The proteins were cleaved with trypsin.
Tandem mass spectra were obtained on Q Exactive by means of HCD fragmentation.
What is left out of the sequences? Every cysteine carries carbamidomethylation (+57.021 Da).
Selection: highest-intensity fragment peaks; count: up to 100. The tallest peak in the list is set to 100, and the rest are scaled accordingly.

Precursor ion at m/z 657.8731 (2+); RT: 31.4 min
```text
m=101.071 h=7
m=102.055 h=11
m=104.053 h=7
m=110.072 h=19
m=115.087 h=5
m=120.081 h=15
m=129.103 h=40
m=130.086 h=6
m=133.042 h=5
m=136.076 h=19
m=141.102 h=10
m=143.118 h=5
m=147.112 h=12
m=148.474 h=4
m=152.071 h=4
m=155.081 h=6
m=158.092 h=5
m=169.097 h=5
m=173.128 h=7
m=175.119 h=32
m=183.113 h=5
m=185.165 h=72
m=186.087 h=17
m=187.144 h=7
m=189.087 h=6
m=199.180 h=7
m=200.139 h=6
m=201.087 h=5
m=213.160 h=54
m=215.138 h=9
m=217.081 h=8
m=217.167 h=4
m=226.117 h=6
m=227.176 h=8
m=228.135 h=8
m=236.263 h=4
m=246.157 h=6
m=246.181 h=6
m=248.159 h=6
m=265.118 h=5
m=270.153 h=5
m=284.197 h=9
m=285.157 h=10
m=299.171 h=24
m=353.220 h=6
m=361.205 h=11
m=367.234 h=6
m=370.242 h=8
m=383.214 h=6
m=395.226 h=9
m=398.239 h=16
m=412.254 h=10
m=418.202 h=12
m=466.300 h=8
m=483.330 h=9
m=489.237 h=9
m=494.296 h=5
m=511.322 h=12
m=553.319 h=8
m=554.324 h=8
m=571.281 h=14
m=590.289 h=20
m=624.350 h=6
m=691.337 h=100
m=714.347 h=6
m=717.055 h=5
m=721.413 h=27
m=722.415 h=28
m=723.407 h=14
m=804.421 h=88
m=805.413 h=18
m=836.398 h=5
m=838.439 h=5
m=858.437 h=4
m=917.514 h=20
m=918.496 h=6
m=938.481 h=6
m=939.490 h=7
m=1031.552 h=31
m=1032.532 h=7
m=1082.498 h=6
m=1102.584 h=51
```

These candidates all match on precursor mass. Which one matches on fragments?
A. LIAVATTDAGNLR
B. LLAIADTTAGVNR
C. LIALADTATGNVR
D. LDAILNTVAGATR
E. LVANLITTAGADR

E

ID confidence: 99%
Fragment matches: y1-NH3 (158.092), y1 (175.119), a2 (185.165), internal AN (186.087), internal IT-CO (187.144), internal LI-CO (199.180), internal NL-CO (200.139), b2 (213.160), internal IT (215.138), internal LI (227.176), internal NL (228.135), b3 (284.197), internal VAN (285.157), internal ANL (299.171), a4 (370.242), b4 (398.239), internal ANLI (412.254), y4 (418.202), a5 (483.330), y5 (489.237), b5-NH3 (494.296), b5 (511.322), y6 (590.289), y7 (691.337), y8 (804.421), y9 (917.514), y10 (1031.552), y11 (1102.584)